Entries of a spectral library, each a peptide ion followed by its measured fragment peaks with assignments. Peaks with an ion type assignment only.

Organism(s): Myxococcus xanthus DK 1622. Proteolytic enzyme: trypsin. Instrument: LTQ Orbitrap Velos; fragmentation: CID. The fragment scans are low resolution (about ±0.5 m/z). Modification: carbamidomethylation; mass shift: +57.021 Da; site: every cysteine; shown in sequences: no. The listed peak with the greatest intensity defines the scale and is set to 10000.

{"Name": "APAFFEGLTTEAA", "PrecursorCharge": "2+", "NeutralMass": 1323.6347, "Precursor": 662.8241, "ions": {"387.21": [1056, "b4"],"474.28": [1138, "y5-18"],"492.17": [1298, "y5"],"506.31": [1306, "a5"],"516.35": [1517, "b5-18"],"534.29": [1824, "b5"],"645.30": [10000, "b6-18"],"646.48": [3216, "b6-18 M+1"],"833.46": [3883, "b8"],"938.62": [1053, "y9"],"1035.72": [1081, "b10"],"1164.62": [9965, "b11"]}}
Match confidence: 0.99

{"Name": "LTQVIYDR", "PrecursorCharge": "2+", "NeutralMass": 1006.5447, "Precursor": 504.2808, "ions": {"175.23": [657, "y1"],"187.28": [848, "a2"],"215.06": [1541, "b2"],"290.15": [1055, "y2"],"325.23": [1489, "b3-18"],"343.26": [1733, "b3"],"397.48": [5674, "y6^2+"],"414.33": [847, "a4"],"424.28": [497, "b4-18"],"442.30": [3250, "b4"],"443.39": [683, "b4 M+1"],"453.26": [5366, "y3"],"454.30": [1453, "y3 M+1"],"495.32": [10000, "precursor-18^2+"],"555.45": [3140, "b5"],"556.49": [476, "b5 M+1"],"566.37": [6729, "y4"],"567.40": [1829, "y4 M+1"],"665.42": [5366, "y5"],"666.46": [1791, "y5 M+1"],"793.54": [5737, "y6"],"794.45": [2720, "y6 M+1"],"833.55": [662, "b7"],"894.54": [493, "y7"]}}
Match confidence: 0.99